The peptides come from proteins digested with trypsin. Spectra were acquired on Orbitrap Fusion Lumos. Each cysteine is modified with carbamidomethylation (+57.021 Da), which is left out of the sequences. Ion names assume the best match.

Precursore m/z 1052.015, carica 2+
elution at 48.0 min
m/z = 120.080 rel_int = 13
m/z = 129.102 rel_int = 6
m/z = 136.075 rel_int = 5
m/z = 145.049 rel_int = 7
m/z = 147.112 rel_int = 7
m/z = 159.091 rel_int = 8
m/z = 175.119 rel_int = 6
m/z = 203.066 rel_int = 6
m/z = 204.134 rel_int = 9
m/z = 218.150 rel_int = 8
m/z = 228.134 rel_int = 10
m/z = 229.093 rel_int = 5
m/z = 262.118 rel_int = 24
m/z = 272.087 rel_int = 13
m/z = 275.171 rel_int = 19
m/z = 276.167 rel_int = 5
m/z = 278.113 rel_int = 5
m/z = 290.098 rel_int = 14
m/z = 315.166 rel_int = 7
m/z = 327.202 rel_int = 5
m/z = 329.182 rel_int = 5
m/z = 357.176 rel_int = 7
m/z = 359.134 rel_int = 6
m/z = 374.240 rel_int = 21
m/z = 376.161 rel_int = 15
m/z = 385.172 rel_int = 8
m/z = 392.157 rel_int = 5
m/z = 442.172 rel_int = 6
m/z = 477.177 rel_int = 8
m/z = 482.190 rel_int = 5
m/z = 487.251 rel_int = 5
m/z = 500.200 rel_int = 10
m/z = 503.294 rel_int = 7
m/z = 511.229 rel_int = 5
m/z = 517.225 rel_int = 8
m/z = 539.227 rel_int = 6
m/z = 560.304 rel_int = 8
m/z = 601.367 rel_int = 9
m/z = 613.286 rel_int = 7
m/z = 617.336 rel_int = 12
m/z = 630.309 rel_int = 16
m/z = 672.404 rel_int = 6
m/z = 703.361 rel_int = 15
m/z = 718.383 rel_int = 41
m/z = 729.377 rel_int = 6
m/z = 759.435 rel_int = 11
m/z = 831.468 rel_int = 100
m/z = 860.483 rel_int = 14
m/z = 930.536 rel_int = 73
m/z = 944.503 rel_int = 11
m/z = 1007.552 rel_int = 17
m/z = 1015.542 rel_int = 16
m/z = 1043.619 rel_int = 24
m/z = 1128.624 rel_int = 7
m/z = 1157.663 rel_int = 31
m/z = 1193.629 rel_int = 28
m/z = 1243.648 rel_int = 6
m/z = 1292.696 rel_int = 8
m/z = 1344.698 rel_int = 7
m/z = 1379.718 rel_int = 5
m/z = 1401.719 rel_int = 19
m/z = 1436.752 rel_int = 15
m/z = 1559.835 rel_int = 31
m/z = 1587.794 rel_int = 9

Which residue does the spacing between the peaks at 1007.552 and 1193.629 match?
They sit 186.077 apart, and that matches tryptophan (W) (residue mass 186.079).

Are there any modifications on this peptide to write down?
None.

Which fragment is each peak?
ion	m/z
y1 +K	147.112
y2 +G	204.134
y3 +A	275.171
y4 +V	374.240
y6 +NI	601.367
y7 +A	672.404
y8 +S	759.435
y9 +T	860.483
y10 +F	1007.552
y11 +W	1193.629
y12 +V	1292.696
y14 +GS	1436.752
b2 +FN	262.118
b3 +N	376.161
b4 +Y	539.227
y1-H2O	129.102
b3-NH3	359.134
a4	511.229
internal-VAG	228.134
internal-NIV	327.202
internal-NNY	392.157
immonium F	120.080
immonium Y	136.075
immonium W	159.091

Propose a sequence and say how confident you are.
FNNYQGSVWFTSANIVAGK - 99%

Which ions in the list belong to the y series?
y1, y2, y3, y4, y6, y7, y8, y9, y10, y11, y12 and y14.

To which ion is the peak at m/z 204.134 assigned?
m/z 204.134 is assigned as y2, that is, the last 2 residues (GK), charge 1+.

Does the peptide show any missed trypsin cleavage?
Missed sites: 0.

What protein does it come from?
Cell shape-determining protein MreC (CTM62_08015, A0A2D3L7V8), residues 31 to 49 (other genes whose proteins hold it: 11).